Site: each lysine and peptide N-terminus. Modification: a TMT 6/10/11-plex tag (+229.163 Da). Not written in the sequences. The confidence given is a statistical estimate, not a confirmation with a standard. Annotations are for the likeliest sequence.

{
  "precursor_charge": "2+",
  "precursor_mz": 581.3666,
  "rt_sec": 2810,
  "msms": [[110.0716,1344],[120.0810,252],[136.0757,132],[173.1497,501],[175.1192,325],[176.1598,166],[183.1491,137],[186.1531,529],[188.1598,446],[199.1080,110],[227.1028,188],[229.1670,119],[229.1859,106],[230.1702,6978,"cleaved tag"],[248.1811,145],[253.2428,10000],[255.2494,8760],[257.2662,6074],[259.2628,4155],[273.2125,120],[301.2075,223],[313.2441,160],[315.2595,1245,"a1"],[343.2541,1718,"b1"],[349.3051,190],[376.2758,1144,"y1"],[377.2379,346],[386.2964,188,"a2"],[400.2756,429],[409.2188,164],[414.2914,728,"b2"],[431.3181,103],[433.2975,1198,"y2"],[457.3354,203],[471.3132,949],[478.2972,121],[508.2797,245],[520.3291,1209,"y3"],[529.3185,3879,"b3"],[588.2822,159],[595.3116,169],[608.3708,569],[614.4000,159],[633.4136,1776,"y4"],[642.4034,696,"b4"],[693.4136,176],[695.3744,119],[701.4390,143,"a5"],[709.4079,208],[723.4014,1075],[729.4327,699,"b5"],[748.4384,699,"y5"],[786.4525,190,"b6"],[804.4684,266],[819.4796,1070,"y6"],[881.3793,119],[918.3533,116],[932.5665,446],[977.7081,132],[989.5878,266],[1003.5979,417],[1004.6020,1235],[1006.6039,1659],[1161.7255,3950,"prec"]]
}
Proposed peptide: LADLSGK
Match confidence: 85%
Competing matches: IADLSGK (confidence 15%)
I/L variants: identical fragment masses.
PTMs: only the fixed ones | Formula: C46[13C]8H94N10[15N]2O15 | Calculated mass: 1160.7171 Da | Precursor error: +1.4 ppm | Intensity explained: 38% | Observed mass: 1160.719 Da

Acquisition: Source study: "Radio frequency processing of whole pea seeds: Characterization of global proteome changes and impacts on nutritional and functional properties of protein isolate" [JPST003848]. Sample origin: Lathyrus oleraceus subsp. oleraceus. Sample details: material: seed protein isolate. Enzyme: trypsin. The data come from Q Exactive.